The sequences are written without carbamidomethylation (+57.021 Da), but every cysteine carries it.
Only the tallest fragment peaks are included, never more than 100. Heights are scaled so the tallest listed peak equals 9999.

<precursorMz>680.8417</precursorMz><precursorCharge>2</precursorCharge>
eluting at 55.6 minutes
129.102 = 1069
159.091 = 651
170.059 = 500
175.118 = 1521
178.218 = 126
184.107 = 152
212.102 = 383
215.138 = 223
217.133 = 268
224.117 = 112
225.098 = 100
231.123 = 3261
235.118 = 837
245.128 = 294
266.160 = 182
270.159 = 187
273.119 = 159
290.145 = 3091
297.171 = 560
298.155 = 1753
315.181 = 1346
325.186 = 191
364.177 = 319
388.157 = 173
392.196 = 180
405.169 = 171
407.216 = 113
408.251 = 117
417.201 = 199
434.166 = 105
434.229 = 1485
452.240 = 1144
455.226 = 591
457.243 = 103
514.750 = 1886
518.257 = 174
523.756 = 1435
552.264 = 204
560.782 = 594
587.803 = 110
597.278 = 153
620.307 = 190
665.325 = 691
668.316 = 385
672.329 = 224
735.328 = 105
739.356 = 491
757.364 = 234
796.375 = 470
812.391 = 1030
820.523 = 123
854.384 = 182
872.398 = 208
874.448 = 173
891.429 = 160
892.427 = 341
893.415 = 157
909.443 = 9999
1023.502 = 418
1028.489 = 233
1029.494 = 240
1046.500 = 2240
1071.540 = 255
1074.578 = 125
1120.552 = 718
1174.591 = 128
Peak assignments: 175.118: y1+; 290.145: y2+; 405.169: y3+; 518.257: y4+; 665.325: y5+; 812.391: y6+; 909.443: y7+; 455.226: y7++; 1046.500: y8+; 523.756: y8++; 1174.591: y9+; 587.803: y9++; 315.181: b2+; 452.240: b3+; 1071.540: b8+; 273.119: y2-NH3+; 891.429: y7-H2O+; 892.427: y7-NH3+; 1028.489: y8-H2O+; 514.750: y8-H2O++; 297.171: b2-H2O+; 298.155: b2-NH3+; 434.229: b3-H2O+; 672.329: p-NH3++; 217.133: internal PF-CO; 235.118: internal HP; 245.128: internal PF; 266.160: internal KH; 392.196: internal PFF; 620.307: internal PFFLD; 735.328: internal PFFLDD; 159.091: imm(W); 1029.494: y8-H2O+ M+1
Best hit: WKHPFFLDDR - 0.99
Modified residues: none
Theoretical neutral mass: 1359.6724 Da
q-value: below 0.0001
Source protein: Acid ceramidase (ASAH1, Q13510)
Protein's organism: Homo sapiens

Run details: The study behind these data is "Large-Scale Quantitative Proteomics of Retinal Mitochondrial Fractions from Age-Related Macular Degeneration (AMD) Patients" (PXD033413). Sample from Homo sapiens. Experimental condition: material: retinal pigment epithelium, organelle-enriched fraction; clinical group: no AMD (Minnesota Grading System stage 1). Enzymatic digestion was performed using trypsin. Instrument = Orbitrap Fusion Lumos.